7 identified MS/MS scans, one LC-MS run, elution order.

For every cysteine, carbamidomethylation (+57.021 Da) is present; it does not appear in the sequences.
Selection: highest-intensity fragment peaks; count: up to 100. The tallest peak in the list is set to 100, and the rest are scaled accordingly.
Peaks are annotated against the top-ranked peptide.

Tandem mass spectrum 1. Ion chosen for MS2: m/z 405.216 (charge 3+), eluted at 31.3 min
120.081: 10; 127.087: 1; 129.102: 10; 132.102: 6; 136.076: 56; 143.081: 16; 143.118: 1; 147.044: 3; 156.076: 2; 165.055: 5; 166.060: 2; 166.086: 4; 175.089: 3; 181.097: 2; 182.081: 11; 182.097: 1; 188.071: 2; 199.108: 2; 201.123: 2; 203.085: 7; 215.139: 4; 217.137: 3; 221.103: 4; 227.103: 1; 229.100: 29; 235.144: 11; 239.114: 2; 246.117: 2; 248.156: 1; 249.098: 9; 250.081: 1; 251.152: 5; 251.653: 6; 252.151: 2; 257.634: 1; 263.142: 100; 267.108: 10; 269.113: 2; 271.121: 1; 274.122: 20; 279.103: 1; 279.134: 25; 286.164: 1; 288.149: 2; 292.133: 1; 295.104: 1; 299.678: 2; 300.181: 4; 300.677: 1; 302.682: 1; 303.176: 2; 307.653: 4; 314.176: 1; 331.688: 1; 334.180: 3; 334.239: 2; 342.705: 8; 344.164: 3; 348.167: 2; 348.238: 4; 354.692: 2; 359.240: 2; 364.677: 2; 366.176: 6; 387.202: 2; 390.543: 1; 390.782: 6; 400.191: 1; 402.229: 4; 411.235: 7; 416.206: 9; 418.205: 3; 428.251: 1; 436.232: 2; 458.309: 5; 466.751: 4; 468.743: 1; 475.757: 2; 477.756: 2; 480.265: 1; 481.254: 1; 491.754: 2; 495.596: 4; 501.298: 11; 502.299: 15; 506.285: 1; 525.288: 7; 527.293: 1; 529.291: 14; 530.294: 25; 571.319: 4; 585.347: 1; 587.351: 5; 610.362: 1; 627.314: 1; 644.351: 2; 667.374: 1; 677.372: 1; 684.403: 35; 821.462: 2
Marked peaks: y1 132.10; Imm-Y 136.08; int PE-CO 199.11; int PE 227.10; a2 235.14; int EH-CO 239.11; int EH-H2O 249.10; b2 263.14; int EH 267.11; y6(2+) 342.71; int VEH-H2O 348.17; y3 359.24; int VEH 366.18; y7-H2O(2+) 402.23; y7(2+) 411.24; y4 458.31; y8-H2O(2+) 466.75; y8(2+) 475.76; y9(2+) 525.29; y5 587.35; y6-NH3 667.37; y6 684.40; y7 821.46
Matches:
1) YVEHPEVARL selected as M+1	0.99
Molecular formula: C55H85N15O16
Calculated monoisotopic mass: 1211.6299 Da
Protein match: Probable ATP-dependent RNA helicase DDX17 (DDX17, Q92841)
Taxon: Homo sapiens
Residues whose order the peaks leave open: A8-R9

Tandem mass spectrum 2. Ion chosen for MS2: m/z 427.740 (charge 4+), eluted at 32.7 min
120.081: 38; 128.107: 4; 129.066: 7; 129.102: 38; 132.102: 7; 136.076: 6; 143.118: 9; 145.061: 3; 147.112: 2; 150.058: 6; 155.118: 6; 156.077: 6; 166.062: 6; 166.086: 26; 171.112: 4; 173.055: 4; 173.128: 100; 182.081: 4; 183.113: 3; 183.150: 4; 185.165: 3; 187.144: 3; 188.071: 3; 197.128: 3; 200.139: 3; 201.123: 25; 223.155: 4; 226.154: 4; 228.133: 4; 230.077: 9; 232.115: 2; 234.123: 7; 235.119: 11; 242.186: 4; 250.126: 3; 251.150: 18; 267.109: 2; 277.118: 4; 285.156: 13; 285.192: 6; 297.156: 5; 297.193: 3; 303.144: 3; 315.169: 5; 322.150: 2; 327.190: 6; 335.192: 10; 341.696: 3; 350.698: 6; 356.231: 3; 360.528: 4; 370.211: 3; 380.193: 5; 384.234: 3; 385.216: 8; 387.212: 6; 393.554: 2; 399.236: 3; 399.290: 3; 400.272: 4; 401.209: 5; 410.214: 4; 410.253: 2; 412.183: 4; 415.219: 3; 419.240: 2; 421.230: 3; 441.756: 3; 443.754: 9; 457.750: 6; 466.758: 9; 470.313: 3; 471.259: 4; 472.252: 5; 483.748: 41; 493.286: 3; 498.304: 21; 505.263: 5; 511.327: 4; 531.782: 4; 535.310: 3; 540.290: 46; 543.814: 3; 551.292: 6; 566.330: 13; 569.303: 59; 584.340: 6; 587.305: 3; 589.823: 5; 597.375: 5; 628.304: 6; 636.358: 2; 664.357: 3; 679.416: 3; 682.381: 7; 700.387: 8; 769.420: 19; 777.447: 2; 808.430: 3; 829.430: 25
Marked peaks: b2 129.07; y1-H2O 129.10; y1 147.11; y6(3+) 228.13; int DGG 230.08; y5(2+) 285.16; int GGLS 315.17; int PHS 322.15; y3 335.19; y6(2+) 341.70; int KGAV 356.23; b9(2+) 385.22; y8(2+) 441.76; y4 472.25; b6 498.30; y5-H2O 551.29; y5 569.30; b7 597.38; y6 682.38; b9 769.42; b10-H2O 808.43
Matches:
1) GALKGAVDGGLSIPHSTK	0.99
Molecular formula: C74H126N22O24
Calculated monoisotopic mass: 1706.9315 Da
Protein match: Large ribosomal subunit protein uL18 (RPL5, P46777)
Taxon: Homo sapiens
Peptide ends: one end was not made by the enzyme
Residues whose order the peaks leave open: G1-A2, L3-A6, D8-G9, L11-S12, S16-T17

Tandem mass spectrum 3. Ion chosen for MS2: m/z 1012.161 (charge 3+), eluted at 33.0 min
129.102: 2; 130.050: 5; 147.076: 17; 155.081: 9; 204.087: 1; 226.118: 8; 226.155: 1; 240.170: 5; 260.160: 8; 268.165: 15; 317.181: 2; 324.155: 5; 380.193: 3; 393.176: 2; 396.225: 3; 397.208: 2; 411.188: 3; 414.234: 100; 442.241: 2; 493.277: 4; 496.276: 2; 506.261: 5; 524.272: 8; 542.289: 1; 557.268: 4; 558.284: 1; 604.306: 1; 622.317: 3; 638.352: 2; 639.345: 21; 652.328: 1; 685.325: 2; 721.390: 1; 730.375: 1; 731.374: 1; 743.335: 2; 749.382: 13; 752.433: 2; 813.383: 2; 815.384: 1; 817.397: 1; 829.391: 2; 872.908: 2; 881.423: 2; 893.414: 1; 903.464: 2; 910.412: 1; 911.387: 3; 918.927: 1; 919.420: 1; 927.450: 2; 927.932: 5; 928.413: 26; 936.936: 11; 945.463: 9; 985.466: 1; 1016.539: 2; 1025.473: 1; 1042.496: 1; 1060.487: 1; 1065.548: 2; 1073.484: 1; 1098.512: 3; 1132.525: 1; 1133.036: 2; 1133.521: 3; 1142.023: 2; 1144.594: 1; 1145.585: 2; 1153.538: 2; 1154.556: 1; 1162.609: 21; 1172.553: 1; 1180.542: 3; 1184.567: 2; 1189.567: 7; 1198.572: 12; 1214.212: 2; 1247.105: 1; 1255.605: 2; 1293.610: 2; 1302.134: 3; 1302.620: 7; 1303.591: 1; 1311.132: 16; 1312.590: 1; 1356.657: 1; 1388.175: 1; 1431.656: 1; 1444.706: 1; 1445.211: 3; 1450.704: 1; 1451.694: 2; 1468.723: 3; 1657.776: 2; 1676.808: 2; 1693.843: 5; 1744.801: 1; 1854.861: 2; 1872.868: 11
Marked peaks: y1-NH3 130.05; y1 147.08; int PG 155.08; int QP 226.12; int PK 226.16; y2 260.16; int PGL 268.17; y3 317.18; int PPE 324.16; int PQPG 380.19; y4-H2O 396.23; y4-NH3 397.21; int PPES 411.19; y4 414.23; b4 442.24; int PQPGL 493.28; int PPESL 524.27; y5 542.29; b5 557.27; int PKSSSA 558.28; y6-NH3 622.32; y6 639.35; int PESLPQ 652.33; b6 685.33; y7 752.43; b7 813.38; b16(2+) 829.39; b17(2+) 872.91; b8-NH3 911.39; b18-H2O(2+) 927.93; b8 928.41; b18(2+) 936.94; b19(2+) 985.47; b9 1025.47; y10 1065.55; b21(2+) 1098.51; b22-NH3(2+) 1133.52; b22(2+) 1142.02; y11-H2O 1144.59; y11-NH3 1145.59; y11 1162.61; b23-H2O(2+) 1189.57; b23(2+) 1198.57; b24(2+) 1247.11; b25-H2O(2+) 1302.13; b25-NH3(2+) 1302.62; b25(2+) 1311.13; b27(2+) 1388.18; b28(2+) 1444.71; b28(2+) 13C 1445.21; b16 1657.78; b17 1744.80; b18-H2O 1854.86; b18 1872.87
Matches:
1) ANKQDQQDPKSSSATASQPPESLPQPGLQ	0.99
Molecular formula: C126H204N38O49
Calculated monoisotopic mass: 3033.4639 Da
Protein match: Protein PRRC2B (PRRC2B, Q5JSZ5)
Taxon: Homo sapiens
Peptide ends: one end was not made by the enzyme
Residues whose order the peaks leave open: A1-Q4, K10-A16, P20-E21

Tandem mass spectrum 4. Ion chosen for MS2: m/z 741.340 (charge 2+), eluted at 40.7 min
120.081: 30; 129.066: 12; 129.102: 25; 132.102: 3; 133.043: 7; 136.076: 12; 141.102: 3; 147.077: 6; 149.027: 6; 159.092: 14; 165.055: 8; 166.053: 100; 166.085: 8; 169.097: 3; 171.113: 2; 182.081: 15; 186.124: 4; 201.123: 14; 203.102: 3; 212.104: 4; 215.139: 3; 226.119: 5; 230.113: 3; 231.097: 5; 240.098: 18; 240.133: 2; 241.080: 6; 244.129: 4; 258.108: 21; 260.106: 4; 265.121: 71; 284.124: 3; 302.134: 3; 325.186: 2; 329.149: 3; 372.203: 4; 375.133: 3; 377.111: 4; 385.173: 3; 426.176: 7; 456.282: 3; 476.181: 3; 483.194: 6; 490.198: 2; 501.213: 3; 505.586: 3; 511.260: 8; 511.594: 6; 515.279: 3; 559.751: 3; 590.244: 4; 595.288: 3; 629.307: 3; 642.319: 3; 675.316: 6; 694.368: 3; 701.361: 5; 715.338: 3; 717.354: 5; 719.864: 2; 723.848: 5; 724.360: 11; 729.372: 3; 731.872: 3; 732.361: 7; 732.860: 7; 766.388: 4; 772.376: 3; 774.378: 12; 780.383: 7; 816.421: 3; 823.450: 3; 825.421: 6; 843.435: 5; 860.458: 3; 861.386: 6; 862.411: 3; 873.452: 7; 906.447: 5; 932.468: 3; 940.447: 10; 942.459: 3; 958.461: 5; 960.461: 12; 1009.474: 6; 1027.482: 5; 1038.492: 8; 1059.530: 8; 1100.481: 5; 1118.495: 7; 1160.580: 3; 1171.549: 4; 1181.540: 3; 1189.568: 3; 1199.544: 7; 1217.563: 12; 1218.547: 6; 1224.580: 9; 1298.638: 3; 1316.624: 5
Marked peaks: Imm-C(cam) 133.04; Imm-W 159.09; y1 166.05; int GK 186.12; y2-CH4SO 201.12; int LT 215.14; a2 230.11; b2-H2O 240.10; b2-NH3 241.08; b2 258.11; int CV 260.11; y2 265.12; int WGK 372.20; int DCV 375.13; int TDC 377.11; b3-H2O 426.18; int TDCV 476.18; b4-H2O 483.19; int LTDC 490.20; b4 501.21; b9(2+) 559.75; b5 629.31; b7-H2O 825.42; b7 843.44; b8-H2O 940.45; b8 958.46; y9 1038.49; b9-H2O 1100.48; b9 1118.50; y10-CH4SO 1160.58; a10 1189.57; b10-H2O 1199.54; b10 1217.56; y10 1224.58; b11 1316.62
Matches:
1) EQWGKLTDCVVM[+15.9949]	0.99
Molecular formula: C63H100N16O21S2
Calculated monoisotopic mass: 1480.6690 Da
Protein match: Heterogeneous nuclear ribonucleoproteins A2/B1 (HNRNPA2B1, P22626)
Taxon: Homo sapiens
Peptide ends: one end was not made by the enzyme
Residues whose order the peaks leave open: E1-Q2, L6-T7

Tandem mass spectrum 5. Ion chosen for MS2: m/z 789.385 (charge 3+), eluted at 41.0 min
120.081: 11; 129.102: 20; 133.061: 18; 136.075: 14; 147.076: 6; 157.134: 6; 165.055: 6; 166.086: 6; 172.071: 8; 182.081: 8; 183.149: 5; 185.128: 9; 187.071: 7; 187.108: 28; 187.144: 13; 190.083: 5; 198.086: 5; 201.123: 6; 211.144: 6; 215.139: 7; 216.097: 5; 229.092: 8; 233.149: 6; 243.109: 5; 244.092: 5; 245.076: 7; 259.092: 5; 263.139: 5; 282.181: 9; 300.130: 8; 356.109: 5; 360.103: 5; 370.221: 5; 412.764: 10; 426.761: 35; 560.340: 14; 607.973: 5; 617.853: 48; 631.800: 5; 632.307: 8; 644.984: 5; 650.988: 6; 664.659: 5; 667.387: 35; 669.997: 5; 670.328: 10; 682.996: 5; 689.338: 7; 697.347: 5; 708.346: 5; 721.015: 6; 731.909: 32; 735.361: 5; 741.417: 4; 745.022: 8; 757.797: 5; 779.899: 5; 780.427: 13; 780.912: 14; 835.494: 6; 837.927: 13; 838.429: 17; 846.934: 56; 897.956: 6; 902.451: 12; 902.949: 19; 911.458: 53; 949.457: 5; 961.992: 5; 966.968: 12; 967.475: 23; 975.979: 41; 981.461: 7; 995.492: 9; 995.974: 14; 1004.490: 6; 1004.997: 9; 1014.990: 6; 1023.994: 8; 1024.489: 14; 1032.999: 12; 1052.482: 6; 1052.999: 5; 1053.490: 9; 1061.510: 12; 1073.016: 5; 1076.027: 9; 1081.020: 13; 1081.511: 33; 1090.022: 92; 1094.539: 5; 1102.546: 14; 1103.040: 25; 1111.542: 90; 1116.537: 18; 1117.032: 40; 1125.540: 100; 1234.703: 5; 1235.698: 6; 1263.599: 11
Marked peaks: int GGG 172.07; int IP-CO 183.15; int EG 187.07; y2 187.11; int IP 211.14; int GGGG 229.09; int GGGA 243.11; int EGG 244.09; int ED 245.08; int EE 259.09; int EDD 360.10; b6(2+) 370.22; b7(2+) 426.76; b10(2+) 560.34; b11(2+) 617.85; b12(2+) 667.39; b13(2+) 731.91; b14-NH3(2+) 780.91; b7-NH3 835.49; b15-H2O(2+) 837.93; b15-NH3(2+) 838.43; b15(2+) 846.93; b16-H2O(2+) 902.45; b16-NH3(2+) 902.95; b16(2+) 911.46; b17-H2O(2+) 966.97; b17-H2O(2+) 13C 967.48; b17(2+) 975.98; b18-H2O(2+) 995.49; b18-NH3(2+) 995.97; b18(2+) 1004.49; b18(2+) 13C 1005.00; b19-H2O(2+) 1023.99; b19-NH3(2+) 1024.49; b19(2+) 1033.00; b20-NH3(2+) 1053.00; b20(2+) 1061.51; b21-H2O(2+) 1081.02; b21-NH3(2+) 1081.51; b21(2+) 1090.02; b22-H2O(2+) 1116.54; b22-NH3(2+) 1117.03; b22(2+) 1125.54; b11 1234.70; b11 13C 1235.70
Matches:
1) QRQIRGIPGLDVEDDEEGGGGAP selected as M+1	0.99
Molecular formula: C97H157N31O38
Calculated monoisotopic mass: 2364.1306 Da
Protein match: A-kinase anchor protein 8-like (AKAP8L, Q9ULX6)
Taxon: Homo sapiens
Residues whose order the peaks leave open: Q1-G6, P8-L10

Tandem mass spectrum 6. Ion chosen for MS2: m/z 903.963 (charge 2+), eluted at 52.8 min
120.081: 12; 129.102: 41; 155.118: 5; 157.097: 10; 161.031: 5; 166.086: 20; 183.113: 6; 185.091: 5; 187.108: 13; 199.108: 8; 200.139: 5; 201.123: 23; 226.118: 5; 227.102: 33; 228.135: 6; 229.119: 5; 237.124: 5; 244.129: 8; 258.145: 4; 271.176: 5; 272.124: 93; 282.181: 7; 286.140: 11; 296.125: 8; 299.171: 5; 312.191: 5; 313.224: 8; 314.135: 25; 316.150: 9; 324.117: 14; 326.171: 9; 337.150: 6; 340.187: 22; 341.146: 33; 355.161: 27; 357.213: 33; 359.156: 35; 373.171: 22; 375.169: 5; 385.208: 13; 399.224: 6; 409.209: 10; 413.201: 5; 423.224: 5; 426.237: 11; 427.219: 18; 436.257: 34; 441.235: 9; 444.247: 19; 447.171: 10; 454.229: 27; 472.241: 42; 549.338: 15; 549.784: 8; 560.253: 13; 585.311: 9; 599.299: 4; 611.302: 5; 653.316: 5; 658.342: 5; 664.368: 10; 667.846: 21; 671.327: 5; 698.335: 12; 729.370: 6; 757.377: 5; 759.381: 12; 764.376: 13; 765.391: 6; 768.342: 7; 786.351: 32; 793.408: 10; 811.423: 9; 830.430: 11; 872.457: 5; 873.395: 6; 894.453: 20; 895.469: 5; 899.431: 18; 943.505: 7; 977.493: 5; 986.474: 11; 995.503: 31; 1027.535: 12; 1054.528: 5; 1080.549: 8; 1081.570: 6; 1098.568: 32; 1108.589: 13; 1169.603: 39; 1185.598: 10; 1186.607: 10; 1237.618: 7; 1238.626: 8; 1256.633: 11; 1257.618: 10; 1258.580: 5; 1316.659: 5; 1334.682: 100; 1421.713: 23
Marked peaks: Imm-F 120.08; a2 129.10; b2 157.10; y1 166.09; int LS-H2O 183.11; int SP 185.09; int PE-CO 199.11; int KA 200.14; int LS 201.12; int PE 227.10; int DL 229.12; y2 237.12; a3 244.13; int KAA 271.18; b3 272.12; int GDL 286.14; int SPE-H2O 296.13; int IKA 313.22; int SPE 314.14; int DLS 316.15; int PEI 340.19; a4 357.21; int GDLS 373.17; b4 385.21; int DLSP 413.20; int LSPE 427.22; y4 436.26; int PEIT 441.24; a5 444.25; int TTED 447.17; b5-H2O 454.23; b5 472.24; y5 549.34; y6 664.37; y12(2+) 667.85; int PEITTE 671.33; b7 698.34; y7 793.41; b8 811.42; y8 894.45; y9-H2O 977.49; y9 995.50; y10 1108.59; y12 1334.68; y13 1421.71
Matches:
1) VGDLSPEITTEDIKAAF selected as M+1	0.99
Molecular formula: C80H128N18O29
Calculated monoisotopic mass: 1804.9095 Da
Protein match: Cytotoxic granule associated RNA binding protein TIA1 (TIA1, P31483)
Taxon: Homo sapiens
Residues whose order the peaks leave open: V1-G2, P6-E7, K14-A15

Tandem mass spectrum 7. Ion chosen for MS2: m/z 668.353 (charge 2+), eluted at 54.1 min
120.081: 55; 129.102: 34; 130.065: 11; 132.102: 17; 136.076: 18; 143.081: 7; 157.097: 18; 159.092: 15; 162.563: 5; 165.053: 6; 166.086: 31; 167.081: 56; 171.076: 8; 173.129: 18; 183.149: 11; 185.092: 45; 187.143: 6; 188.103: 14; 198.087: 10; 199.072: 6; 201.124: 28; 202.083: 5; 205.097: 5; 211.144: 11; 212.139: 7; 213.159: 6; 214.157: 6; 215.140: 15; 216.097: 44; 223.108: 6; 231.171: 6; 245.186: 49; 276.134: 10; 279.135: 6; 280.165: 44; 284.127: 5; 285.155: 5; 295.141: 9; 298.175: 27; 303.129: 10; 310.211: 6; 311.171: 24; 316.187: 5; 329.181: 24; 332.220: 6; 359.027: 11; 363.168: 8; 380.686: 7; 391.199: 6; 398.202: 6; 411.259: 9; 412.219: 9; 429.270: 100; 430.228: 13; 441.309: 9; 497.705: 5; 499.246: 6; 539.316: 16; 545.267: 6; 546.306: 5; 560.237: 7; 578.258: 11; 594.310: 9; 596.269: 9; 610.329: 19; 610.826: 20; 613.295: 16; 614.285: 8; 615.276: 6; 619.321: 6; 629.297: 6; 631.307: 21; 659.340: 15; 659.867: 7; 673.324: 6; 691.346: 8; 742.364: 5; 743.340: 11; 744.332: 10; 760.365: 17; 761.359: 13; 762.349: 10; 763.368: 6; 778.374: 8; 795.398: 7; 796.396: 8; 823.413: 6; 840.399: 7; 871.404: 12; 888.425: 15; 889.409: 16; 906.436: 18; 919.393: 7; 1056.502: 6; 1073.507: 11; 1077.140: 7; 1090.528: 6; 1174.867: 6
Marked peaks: Imm-F 120.08; y1 132.10; int PS-CO 157.10; int PS-H2O 167.08; int SL-CO 173.13; int PS 185.09; int TL-CO 187.14; a2 188.10; b2-H2O 198.09; b2-NH3 199.07; int SL 201.12; int NS 202.08; int TL 215.14; b2 216.10; y2 245.19; int FQ 276.13; int PSL-H2O 280.17; int PSL 298.18; int TNS 303.13; b3-H2O 311.17; int TLT 316.19; b3 329.18; y3 332.22; int SFQ 363.17; y4-H2O 411.26; b4-H2O 412.22; y4 429.27; b4 430.23; y5-H2O 539.32; b6-H2O 613.30; b6-NH3 614.29; b6 631.31; p-NH3(2+) 659.34; b7-H2O 760.37; b7-NH3 761.36; b7 778.37; b8-H2O 888.43; b8-NH3 889.41; b8 906.44; b10-NH3 1073.51; b10 1090.53
Matches:
1) NTLTNSFQPSLL selected as M+1	0.99
Molecular formula: C59H95N15O20
Calculated monoisotopic mass: 1333.6878 Da
Protein match: Double-stranded RNA-specific adenosine deaminase (ADAR, P55265)
Taxon: Homo sapiens
Residues whose order the peaks leave open: N1-T2, N5-S6

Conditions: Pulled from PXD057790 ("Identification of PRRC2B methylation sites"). The sample material stems from Homo sapiens. Anti-HA immunoprecipitation from HEK 293T cells; S-trap digestion with chymotrypsin, reduction and alkylation, Oasis HLB cleanup; nanoAcquity nanoLC on Q Exactive Plus, DDA Top10; Proteome Discoverer search for arginine methylation. Experimental condition: strain: HEK 293T; extract: chymotrypsin digest. enzyme=chymotrypsin. Fragment ions were generated by HCD.